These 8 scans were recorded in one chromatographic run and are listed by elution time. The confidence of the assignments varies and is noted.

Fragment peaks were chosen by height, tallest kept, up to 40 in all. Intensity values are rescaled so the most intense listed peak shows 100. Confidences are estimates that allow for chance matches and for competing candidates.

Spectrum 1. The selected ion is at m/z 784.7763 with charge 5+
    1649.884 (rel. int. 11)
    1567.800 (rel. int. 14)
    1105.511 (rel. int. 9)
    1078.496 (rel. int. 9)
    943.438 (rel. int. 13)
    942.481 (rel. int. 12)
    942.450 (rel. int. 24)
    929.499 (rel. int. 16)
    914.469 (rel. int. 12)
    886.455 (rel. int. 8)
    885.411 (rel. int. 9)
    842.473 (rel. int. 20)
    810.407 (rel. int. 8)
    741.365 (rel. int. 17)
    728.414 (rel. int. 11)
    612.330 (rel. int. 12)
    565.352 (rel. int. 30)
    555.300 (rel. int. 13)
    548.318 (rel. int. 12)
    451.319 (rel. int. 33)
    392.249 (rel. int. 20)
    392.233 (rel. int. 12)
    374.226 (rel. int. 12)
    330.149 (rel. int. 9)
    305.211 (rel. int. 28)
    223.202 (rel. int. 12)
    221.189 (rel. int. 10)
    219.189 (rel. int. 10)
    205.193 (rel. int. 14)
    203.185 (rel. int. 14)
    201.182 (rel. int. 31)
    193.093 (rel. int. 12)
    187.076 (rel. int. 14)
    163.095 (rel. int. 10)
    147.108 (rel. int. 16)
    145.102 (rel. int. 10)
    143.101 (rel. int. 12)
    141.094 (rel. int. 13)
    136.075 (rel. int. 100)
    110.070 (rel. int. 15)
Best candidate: [iTRAQ8plex]-SYGESGGYGDQGGYDK[iTRAQ8plex]PSGGGGYGESGGYNK[iTRAQ8plex] (good)
Elemental formula: C148[13C]21H247N44[15N]3O60; Error: +2.9 ppm; Share of listed intensity explained: 53%; Cleavages seen: 12 of 30; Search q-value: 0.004; Protein: Abscisic stress-ripening protein (Ahy_B09g099345, A0A444XUG3); Taxon: Arachis hypogaea
Assigned peaks:
    1649.884 (rel. int. 11) unassigned
    1567.800 (rel. int. 14) unassigned
    1105.511 (rel. int. 9) b8
    1078.496 (rel. int. 9) unassigned
    943.438 (rel. int. 13) unassigned
    942.481 (rel. int. 12) unassigned
    942.450 (rel. int. 24) b7
    929.499 (rel. int. 16) y6
    914.469 (rel. int. 12) unassigned
    886.455 (rel. int. 8) unassigned
    885.411 (rel. int. 9) b6
    842.473 (rel. int. 20) y5
    810.407 (rel. int. 8) b5-H2O
    741.365 (rel. int. 17) b4
    728.414 (rel. int. 11) y3
    612.330 (rel. int. 12) b3
    565.352 (rel. int. 30) y2
    555.300 (rel. int. 13) b2
    548.318 (rel. int. 12) unassigned
    451.319 (rel. int. 33) y1
    392.249 (rel. int. 20) b1
    392.233 (rel. int. 12) unassigned
    374.226 (rel. int. 12) unassigned
    330.149 (rel. int. 9) unassigned
    305.211 (rel. int. 28) intact tag
    223.202 (rel. int. 12) unassigned
    221.189 (rel. int. 10) unassigned
    219.189 (rel. int. 10) unassigned
    205.193 (rel. int. 14) unassigned
    203.185 (rel. int. 14) unassigned
    201.182 (rel. int. 31) unassigned
    193.093 (rel. int. 12) unassigned
    187.076 (rel. int. 14) unassigned
    163.095 (rel. int. 10) unassigned
    147.108 (rel. int. 16) unassigned
    145.102 (rel. int. 10) unassigned
    143.101 (rel. int. 12) unassigned
    141.094 (rel. int. 13) unassigned
    136.075 (rel. int. 100) imm. Y
    110.070 (rel. int. 15) unassigned

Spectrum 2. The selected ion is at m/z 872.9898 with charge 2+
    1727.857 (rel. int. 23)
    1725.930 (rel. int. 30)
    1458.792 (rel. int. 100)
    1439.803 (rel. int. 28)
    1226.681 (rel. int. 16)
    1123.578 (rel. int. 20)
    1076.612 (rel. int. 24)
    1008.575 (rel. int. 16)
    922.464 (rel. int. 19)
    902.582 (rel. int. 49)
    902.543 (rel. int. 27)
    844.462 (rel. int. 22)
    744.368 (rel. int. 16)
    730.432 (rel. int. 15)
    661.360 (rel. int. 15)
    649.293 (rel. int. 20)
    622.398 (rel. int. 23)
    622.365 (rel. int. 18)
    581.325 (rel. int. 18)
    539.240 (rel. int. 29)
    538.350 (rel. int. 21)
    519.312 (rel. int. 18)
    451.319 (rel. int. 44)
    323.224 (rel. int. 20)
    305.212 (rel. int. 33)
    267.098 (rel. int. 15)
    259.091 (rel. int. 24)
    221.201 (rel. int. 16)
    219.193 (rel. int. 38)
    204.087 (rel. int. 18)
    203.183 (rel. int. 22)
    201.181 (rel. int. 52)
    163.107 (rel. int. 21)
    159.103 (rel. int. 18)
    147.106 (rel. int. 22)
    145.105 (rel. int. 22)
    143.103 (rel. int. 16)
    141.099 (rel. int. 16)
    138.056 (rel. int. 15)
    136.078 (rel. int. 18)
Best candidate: [iTRAQ8plex]-VDGGYVLN[Deamidated]GNK[iTRAQ8plex] (tentative)
Assigned peaks:
    1727.857 (rel. int. 23) unassigned
    1725.930 (rel. int. 30) unassigned
    1458.792 (rel. int. 100) unassigned
    1439.803 (rel. int. 28) unassigned
    1226.681 (rel. int. 16) y9
    1123.578 (rel. int. 20) unassigned
    1076.612 (rel. int. 24) unassigned
    1008.575 (rel. int. 16) b7
    922.464 (rel. int. 19) unassigned
    902.582 (rel. int. 49) unassigned
    902.543 (rel. int. 27) unassigned
    844.462 (rel. int. 22) unassigned
    744.368 (rel. int. 16) unassigned
    730.432 (rel. int. 15) unassigned
    661.360 (rel. int. 15) unassigned
    649.293 (rel. int. 20) unassigned
    622.398 (rel. int. 23) y3
    622.365 (rel. int. 18) unassigned
    581.325 (rel. int. 18) unassigned
    539.240 (rel. int. 29) unassigned
    538.350 (rel. int. 21) unassigned
    519.312 (rel. int. 18) b2
    451.319 (rel. int. 44) y1
    323.224 (rel. int. 20) unassigned
    305.212 (rel. int. 33) intact tag
    267.098 (rel. int. 15) unassigned
    259.091 (rel. int. 24) unassigned
    221.201 (rel. int. 16) unassigned
    219.193 (rel. int. 38) unassigned
    204.087 (rel. int. 18) unassigned
    203.183 (rel. int. 22) unassigned
    201.181 (rel. int. 52) unassigned
    163.107 (rel. int. 21) unassigned
    159.103 (rel. int. 18) unassigned
    147.106 (rel. int. 22) unassigned
    145.105 (rel. int. 22) unassigned
    143.103 (rel. int. 16) unassigned
    141.099 (rel. int. 16) unassigned
    138.056 (rel. int. 15) unassigned
    136.078 (rel. int. 18) imm. Y

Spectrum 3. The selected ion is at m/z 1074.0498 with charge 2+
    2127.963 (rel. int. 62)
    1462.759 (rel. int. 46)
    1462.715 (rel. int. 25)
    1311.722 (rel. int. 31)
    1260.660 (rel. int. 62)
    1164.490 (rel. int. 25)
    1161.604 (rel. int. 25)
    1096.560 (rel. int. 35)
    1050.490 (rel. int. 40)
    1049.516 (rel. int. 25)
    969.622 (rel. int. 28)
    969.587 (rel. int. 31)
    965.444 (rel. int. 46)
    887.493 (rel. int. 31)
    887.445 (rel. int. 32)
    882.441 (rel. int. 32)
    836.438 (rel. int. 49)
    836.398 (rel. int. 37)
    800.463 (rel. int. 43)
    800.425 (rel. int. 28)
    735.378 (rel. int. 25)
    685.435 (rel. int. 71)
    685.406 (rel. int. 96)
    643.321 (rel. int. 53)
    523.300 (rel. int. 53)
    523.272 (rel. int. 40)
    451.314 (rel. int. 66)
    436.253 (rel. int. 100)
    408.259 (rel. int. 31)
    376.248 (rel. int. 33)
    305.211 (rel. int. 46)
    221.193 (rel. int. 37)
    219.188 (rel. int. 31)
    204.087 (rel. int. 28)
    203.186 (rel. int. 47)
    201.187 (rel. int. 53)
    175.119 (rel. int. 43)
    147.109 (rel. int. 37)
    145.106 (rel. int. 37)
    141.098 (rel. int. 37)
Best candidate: [iTRAQ8plex]-MSPTDEPVVSN[Deamidated]SFK[iTRAQ8plex] (tentative)
Assigned peaks:
    2127.963 (rel. int. 62) unassigned
    1462.759 (rel. int. 46) unassigned
    1462.715 (rel. int. 25) b11
    1311.722 (rel. int. 31) y9
    1260.660 (rel. int. 62) b9
    1164.490 (rel. int. 25) unassigned
    1161.604 (rel. int. 25) unassigned
    1096.560 (rel. int. 35) unassigned
    1050.490 (rel. int. 40) unassigned
    1049.516 (rel. int. 25) unassigned
    969.622 (rel. int. 28) unassigned
    969.587 (rel. int. 31) unassigned
    965.444 (rel. int. 46) b6
    887.493 (rel. int. 31) y5
    887.445 (rel. int. 32) unassigned
    882.441 (rel. int. 32) unassigned
    836.438 (rel. int. 49) unassigned
    836.398 (rel. int. 37) b5
    800.463 (rel. int. 43) unassigned
    800.425 (rel. int. 28) unassigned
    735.378 (rel. int. 25) unassigned
    685.435 (rel. int. 71) unassigned
    685.406 (rel. int. 96) y3
    643.321 (rel. int. 53) unassigned
    523.300 (rel. int. 53) unassigned
    523.272 (rel. int. 40) unassigned
    451.314 (rel. int. 66) y1
    436.253 (rel. int. 100) b1
    408.259 (rel. int. 31) a1
    376.248 (rel. int. 33) unassigned
    305.211 (rel. int. 46) intact tag
    221.193 (rel. int. 37) unassigned
    219.188 (rel. int. 31) unassigned
    204.087 (rel. int. 28) unassigned
    203.186 (rel. int. 47) unassigned
    201.187 (rel. int. 53) unassigned
    175.119 (rel. int. 43) unassigned
    147.109 (rel. int. 37) unassigned
    145.106 (rel. int. 37) unassigned
    141.098 (rel. int. 37) unassigned

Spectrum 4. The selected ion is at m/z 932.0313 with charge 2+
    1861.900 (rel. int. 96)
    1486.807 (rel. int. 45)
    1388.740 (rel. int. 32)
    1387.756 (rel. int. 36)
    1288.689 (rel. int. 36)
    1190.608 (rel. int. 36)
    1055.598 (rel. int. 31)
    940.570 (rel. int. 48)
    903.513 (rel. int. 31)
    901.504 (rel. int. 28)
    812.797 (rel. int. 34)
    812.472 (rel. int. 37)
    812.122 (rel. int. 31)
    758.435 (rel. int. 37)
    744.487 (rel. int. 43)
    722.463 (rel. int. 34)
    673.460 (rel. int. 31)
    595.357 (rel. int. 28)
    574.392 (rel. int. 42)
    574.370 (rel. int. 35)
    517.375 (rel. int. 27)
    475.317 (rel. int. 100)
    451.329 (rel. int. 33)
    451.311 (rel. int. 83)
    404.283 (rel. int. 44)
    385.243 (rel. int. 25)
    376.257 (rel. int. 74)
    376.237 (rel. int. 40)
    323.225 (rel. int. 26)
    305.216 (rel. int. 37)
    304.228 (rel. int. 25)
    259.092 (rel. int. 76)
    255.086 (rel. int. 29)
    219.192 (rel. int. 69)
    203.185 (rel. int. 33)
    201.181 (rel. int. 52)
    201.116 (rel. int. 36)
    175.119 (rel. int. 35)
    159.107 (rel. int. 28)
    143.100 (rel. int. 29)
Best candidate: [iTRAQ8plex]-AVVVAAETGGALGGMVR with an M+1 precursor (good)
Elemental formula: C73[13C]7H140N23[15N]O24S; Share of listed intensity explained: 24%; Cleavages seen: 6 of 16; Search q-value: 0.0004
Assigned peaks:
    1861.900 (rel. int. 96) unassigned
    1486.807 (rel. int. 45) y16
    1388.740 (rel. int. 32) unassigned
    1387.756 (rel. int. 36) y15
    1288.689 (rel. int. 36) y14
    1190.608 (rel. int. 36) unassigned
    1055.598 (rel. int. 31) unassigned
    940.570 (rel. int. 48) unassigned
    903.513 (rel. int. 31) unassigned
    901.504 (rel. int. 28) unassigned
    812.797 (rel. int. 34) unassigned
    812.472 (rel. int. 37) unassigned
    812.122 (rel. int. 31) unassigned
    758.435 (rel. int. 37) unassigned
    744.487 (rel. int. 43) b5
    722.463 (rel. int. 34) unassigned
    673.460 (rel. int. 31) b4
    595.357 (rel. int. 28) unassigned
    574.392 (rel. int. 42) b3
    574.370 (rel. int. 35) unassigned
    517.375 (rel. int. 27) unassigned
    475.317 (rel. int. 100) b2
    451.329 (rel. int. 33) unassigned
    451.311 (rel. int. 83) unassigned
    404.283 (rel. int. 44) unassigned
    385.243 (rel. int. 25) unassigned
    376.257 (rel. int. 74) unassigned
    376.237 (rel. int. 40) unassigned
    323.225 (rel. int. 26) unassigned
    305.216 (rel. int. 37) intact tag
    304.228 (rel. int. 25) unassigned
    259.092 (rel. int. 76) unassigned
    255.086 (rel. int. 29) unassigned
    219.192 (rel. int. 69) unassigned
    203.185 (rel. int. 33) unassigned
    201.181 (rel. int. 52) unassigned
    201.116 (rel. int. 36) unassigned
    175.119 (rel. int. 35) y1
    159.107 (rel. int. 28) unassigned
    143.100 (rel. int. 29) unassigned

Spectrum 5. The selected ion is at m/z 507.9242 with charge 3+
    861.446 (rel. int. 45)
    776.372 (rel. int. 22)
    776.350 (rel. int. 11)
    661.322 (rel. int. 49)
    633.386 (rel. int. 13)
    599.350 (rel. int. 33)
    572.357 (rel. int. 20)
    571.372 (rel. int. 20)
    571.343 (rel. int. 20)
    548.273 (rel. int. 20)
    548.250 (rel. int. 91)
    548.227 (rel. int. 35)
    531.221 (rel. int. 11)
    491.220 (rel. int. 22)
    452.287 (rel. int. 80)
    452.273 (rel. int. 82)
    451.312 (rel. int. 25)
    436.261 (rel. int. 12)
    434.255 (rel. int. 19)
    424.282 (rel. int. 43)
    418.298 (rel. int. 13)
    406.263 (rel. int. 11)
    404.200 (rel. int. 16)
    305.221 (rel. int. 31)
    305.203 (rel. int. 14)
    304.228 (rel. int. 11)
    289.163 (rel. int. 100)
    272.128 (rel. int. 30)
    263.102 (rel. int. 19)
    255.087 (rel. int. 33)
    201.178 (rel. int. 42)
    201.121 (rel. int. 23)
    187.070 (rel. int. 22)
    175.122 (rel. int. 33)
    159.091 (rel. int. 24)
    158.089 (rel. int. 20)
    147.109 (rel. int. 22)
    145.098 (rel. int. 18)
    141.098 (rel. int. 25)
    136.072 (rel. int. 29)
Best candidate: [iTRAQ8plex]-FFFDLGSN[Deamidated]NR (good)
Elemental formula: C63[13C]7H100N17[15N]O20; Error: -3.9 ppm; Share of listed intensity explained: 46%; Cleavages seen: 8 of 9; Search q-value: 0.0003
Assigned peaks:
    861.446 (rel. int. 45) b4
    776.372 (rel. int. 22) unassigned
    776.350 (rel. int. 11) y7
    661.322 (rel. int. 49) y6
    633.386 (rel. int. 13) unassigned
    599.350 (rel. int. 33) b2
    572.357 (rel. int. 20) unassigned
    571.372 (rel. int. 20) unassigned
    571.343 (rel. int. 20) a2
    548.273 (rel. int. 20) unassigned
    548.250 (rel. int. 91) y5
    548.227 (rel. int. 35) unassigned
    531.221 (rel. int. 11) y5-NH3
    491.220 (rel. int. 22) y4
    452.287 (rel. int. 80) b1
    452.273 (rel. int. 82) unassigned
    451.312 (rel. int. 25) unassigned
    436.261 (rel. int. 12) unassigned
    434.255 (rel. int. 19) unassigned
    424.282 (rel. int. 43) a1
    418.298 (rel. int. 13) unassigned
    406.263 (rel. int. 11) unassigned
    404.200 (rel. int. 16) unassigned
    305.221 (rel. int. 31) unassigned
    305.203 (rel. int. 14) unassigned
    304.228 (rel. int. 11) unassigned
    289.163 (rel. int. 100) y2
    272.128 (rel. int. 30) unassigned
    263.102 (rel. int. 19) int. FD
    255.087 (rel. int. 33) unassigned
    201.178 (rel. int. 42) unassigned
    201.121 (rel. int. 23) unassigned
    187.070 (rel. int. 22) unassigned
    175.122 (rel. int. 33) y1
    159.091 (rel. int. 24) unassigned
    158.089 (rel. int. 20) unassigned
    147.109 (rel. int. 22) unassigned
    145.098 (rel. int. 18) unassigned
    141.098 (rel. int. 25) unassigned
    136.072 (rel. int. 29) unassigned

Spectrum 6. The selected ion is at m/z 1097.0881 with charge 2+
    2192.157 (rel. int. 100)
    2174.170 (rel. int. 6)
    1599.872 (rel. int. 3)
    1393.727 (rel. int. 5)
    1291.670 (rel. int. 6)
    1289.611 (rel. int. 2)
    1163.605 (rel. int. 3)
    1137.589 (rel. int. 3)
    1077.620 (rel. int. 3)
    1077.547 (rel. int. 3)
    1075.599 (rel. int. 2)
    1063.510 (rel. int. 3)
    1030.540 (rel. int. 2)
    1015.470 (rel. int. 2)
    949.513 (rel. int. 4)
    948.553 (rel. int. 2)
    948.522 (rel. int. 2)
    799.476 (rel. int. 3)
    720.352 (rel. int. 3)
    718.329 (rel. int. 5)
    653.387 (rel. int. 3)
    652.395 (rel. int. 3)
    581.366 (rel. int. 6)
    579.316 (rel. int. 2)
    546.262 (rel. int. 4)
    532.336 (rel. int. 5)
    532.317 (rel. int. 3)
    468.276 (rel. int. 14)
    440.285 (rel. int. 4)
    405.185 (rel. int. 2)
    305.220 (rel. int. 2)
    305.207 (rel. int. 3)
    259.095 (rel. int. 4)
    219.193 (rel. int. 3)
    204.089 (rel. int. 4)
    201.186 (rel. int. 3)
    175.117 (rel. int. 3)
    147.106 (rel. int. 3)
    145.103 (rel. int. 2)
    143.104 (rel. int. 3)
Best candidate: [iTRAQ8plex]-YIAFTEVDSSEIPLFR with an M+2 precursor (firm)
Elemental formula: C95[13C]7H155N22[15N]O30; Share of listed intensity explained: 18%; Cleavages seen: 8 of 15; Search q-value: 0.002
Assigned peaks:
    2192.157 (rel. int. 100) unassigned
    2174.170 (rel. int. 6) unassigned
    1599.872 (rel. int. 3) unassigned
    1393.727 (rel. int. 5) unassigned
    1291.670 (rel. int. 6) y11
    1289.611 (rel. int. 2) unassigned
    1163.605 (rel. int. 3) unassigned
    1137.589 (rel. int. 3) unassigned
    1077.620 (rel. int. 3) unassigned
    1077.547 (rel. int. 3) unassigned
    1075.599 (rel. int. 2) unassigned
    1063.510 (rel. int. 3) unassigned
    1030.540 (rel. int. 2) unassigned
    1015.470 (rel. int. 2) unassigned
    949.513 (rel. int. 4) unassigned
    948.553 (rel. int. 2) unassigned
    948.522 (rel. int. 2) y8
    799.476 (rel. int. 3) b4
    720.352 (rel. int. 3) unassigned
    718.329 (rel. int. 5) unassigned
    653.387 (rel. int. 3) unassigned
    652.395 (rel. int. 3) b3
    581.366 (rel. int. 6) b2
    579.316 (rel. int. 2) unassigned
    546.262 (rel. int. 4) unassigned
    532.336 (rel. int. 5) unassigned
    532.317 (rel. int. 3) y4
    468.276 (rel. int. 14) b1
    440.285 (rel. int. 4) a1
    405.185 (rel. int. 2) unassigned
    305.220 (rel. int. 2) unassigned
    305.207 (rel. int. 3) unassigned
    259.095 (rel. int. 4) unassigned
    219.193 (rel. int. 3) unassigned
    204.089 (rel. int. 4) unassigned
    201.186 (rel. int. 3) unassigned
    175.117 (rel. int. 3) y1
    147.106 (rel. int. 3) unassigned
    145.103 (rel. int. 2) unassigned
    143.104 (rel. int. 3) unassigned

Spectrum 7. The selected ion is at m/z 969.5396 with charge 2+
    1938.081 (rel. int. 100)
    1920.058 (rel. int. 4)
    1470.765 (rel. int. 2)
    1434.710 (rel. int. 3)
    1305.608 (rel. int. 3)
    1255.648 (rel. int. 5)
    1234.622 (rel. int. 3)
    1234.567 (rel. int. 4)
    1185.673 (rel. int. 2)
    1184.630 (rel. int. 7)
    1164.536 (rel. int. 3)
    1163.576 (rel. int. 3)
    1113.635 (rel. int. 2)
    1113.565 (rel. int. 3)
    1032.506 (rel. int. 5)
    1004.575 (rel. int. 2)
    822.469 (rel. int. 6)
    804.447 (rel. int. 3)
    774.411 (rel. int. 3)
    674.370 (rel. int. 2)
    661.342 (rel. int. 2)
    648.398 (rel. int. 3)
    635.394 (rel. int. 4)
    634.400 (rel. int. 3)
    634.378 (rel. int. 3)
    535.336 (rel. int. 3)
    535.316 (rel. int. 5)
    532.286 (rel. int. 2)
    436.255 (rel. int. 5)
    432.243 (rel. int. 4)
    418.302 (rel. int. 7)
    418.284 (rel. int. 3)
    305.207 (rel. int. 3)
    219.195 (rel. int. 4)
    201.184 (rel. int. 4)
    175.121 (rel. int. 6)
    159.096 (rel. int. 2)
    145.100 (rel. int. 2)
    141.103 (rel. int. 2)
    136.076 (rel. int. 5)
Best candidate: [iTRAQ8plex]-LTEENLLFLEAWR (good)
Elemental formula: C83[13C]7H140N21[15N]O25; Error: +4.2 ppm; Share of listed intensity explained: 53%; Cleavages seen: 6 of 12; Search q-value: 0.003
Assigned peaks:
    1938.081 (rel. int. 100) parent
    1920.058 (rel. int. 4) unassigned
    1470.765 (rel. int. 2) unassigned
    1434.710 (rel. int. 3) unassigned
    1305.608 (rel. int. 3) unassigned
    1255.648 (rel. int. 5) unassigned
    1234.622 (rel. int. 3) unassigned
    1234.567 (rel. int. 4) unassigned
    1185.673 (rel. int. 2) unassigned
    1184.630 (rel. int. 7) unassigned
    1164.536 (rel. int. 3) unassigned
    1163.576 (rel. int. 3) unassigned
    1113.635 (rel. int. 2) unassigned
    1113.565 (rel. int. 3) unassigned
    1032.506 (rel. int. 5) unassigned
    1004.575 (rel. int. 2) b6
    822.469 (rel. int. 6) unassigned
    804.447 (rel. int. 3) unassigned
    774.411 (rel. int. 3) unassigned
    674.370 (rel. int. 2) y5
    661.342 (rel. int. 2) unassigned
    648.398 (rel. int. 3) b3
    635.394 (rel. int. 4) unassigned
    634.400 (rel. int. 3) unassigned
    634.378 (rel. int. 3) unassigned
    535.336 (rel. int. 3) unassigned
    535.316 (rel. int. 5) unassigned
    532.286 (rel. int. 2) unassigned
    436.255 (rel. int. 5) unassigned
    432.243 (rel. int. 4) y3
    418.302 (rel. int. 7) b1
    418.284 (rel. int. 3) unassigned
    305.207 (rel. int. 3) unassigned
    219.195 (rel. int. 4) unassigned
    201.184 (rel. int. 4) unassigned
    175.121 (rel. int. 6) y1
    159.096 (rel. int. 2) imm. W
    145.100 (rel. int. 2) unassigned
    141.103 (rel. int. 2) unassigned
    136.076 (rel. int. 5) unassigned

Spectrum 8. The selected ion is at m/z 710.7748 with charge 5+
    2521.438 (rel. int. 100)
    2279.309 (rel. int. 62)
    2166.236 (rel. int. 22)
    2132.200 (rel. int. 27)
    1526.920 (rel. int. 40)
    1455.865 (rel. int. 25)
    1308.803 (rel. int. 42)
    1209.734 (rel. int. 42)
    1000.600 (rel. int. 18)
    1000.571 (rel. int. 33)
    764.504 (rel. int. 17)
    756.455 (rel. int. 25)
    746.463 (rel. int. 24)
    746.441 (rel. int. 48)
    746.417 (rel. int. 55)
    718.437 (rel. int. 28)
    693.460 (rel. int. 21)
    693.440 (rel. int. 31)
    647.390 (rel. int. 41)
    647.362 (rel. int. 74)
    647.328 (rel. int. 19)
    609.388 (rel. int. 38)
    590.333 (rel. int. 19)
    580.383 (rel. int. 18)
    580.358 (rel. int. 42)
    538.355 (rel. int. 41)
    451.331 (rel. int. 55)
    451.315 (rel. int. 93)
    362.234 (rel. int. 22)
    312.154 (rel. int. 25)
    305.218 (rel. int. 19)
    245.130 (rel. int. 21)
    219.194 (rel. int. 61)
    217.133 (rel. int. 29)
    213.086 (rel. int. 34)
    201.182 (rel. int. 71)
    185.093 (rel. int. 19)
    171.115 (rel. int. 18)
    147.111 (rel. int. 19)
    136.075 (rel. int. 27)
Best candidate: [iTRAQ8plex]-GLN[Deamidated]GVPDVVEC[Carbamidomethyl]SFVQSNVTELPFFASK[iTRAQ8plex] (good)
Elemental formula: C146[13C]14H249N37[15N]2O49S; Error: +1.5 ppm; Share of listed intensity explained: 29%; Cleavages seen: 8 of 26; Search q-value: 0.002
Assigned peaks:
    2521.438 (rel. int. 100) unassigned
    2279.309 (rel. int. 62) unassigned
    2166.236 (rel. int. 22) unassigned
    2132.200 (rel. int. 27) unassigned
    1526.920 (rel. int. 40) unassigned
    1455.865 (rel. int. 25) unassigned
    1308.803 (rel. int. 42) unassigned
    1209.734 (rel. int. 42) unassigned
    1000.600 (rel. int. 18) unassigned
    1000.571 (rel. int. 33) y6
    764.504 (rel. int. 17) unassigned
    756.455 (rel. int. 25) y4
    746.463 (rel. int. 24) unassigned
    746.441 (rel. int. 48) b5
    746.417 (rel. int. 55) unassigned
    718.437 (rel. int. 28) a5
    693.460 (rel. int. 21) unassigned
    693.440 (rel. int. 31) unassigned
    647.390 (rel. int. 41) unassigned
    647.362 (rel. int. 74) b4
    647.328 (rel. int. 19) unassigned
    609.388 (rel. int. 38) y3
    590.333 (rel. int. 19) unassigned
    580.383 (rel. int. 18) unassigned
    580.358 (rel. int. 42) unassigned
    538.355 (rel. int. 41) y2
    451.331 (rel. int. 55) unassigned
    451.315 (rel. int. 93) y1
    362.234 (rel. int. 22) b1
    312.154 (rel. int. 25) int. VPD
    305.218 (rel. int. 19) unassigned
    245.130 (rel. int. 21) unassigned
    219.194 (rel. int. 61) unassigned
    217.133 (rel. int. 29) unassigned
    213.086 (rel. int. 34) unassigned
    201.182 (rel. int. 71) unassigned
    185.093 (rel. int. 19) unassigned
    171.115 (rel. int. 18) unassigned
    147.111 (rel. int. 19) unassigned
    136.075 (rel. int. 27) unassigned

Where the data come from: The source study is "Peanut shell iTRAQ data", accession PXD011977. The sample material stems from Arachis hypogaea. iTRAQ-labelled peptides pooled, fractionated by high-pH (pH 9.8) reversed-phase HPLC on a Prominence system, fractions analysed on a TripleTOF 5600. Sample details: run type: fraction series; material: shell; extract: high-pH reversed-phase peptide fraction; itraq channels: mixed treatment conditions. Enzymatic digestion was performed using trypsin. The mass spectrometer used for acquisition was TripleTOF 5600.